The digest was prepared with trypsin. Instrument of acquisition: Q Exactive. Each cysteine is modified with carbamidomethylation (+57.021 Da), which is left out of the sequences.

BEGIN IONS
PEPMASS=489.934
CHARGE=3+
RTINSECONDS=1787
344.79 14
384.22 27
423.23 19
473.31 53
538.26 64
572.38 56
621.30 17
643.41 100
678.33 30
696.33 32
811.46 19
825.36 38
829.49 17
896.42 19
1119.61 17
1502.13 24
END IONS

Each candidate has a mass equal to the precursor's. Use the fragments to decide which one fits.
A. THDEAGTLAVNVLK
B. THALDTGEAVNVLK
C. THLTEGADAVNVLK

(B)
In terms of matched b and y ions, the counts are 5 for A, 9 for B and 6 for C.

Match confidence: confident, 98%
Peak assignments:
ion	m/z
y4	473.31
y5 +V	572.38
y6 +A	643.41
y8 +GE	829.49
b4	423.23
b5 +D	538.26
b7 +TG	696.33
b8 +E	825.36
b9 +A	896.42
y8-H2O	811.46
b6-H2O	621.30
b7-H2O	678.33
int(AVNV)	384.22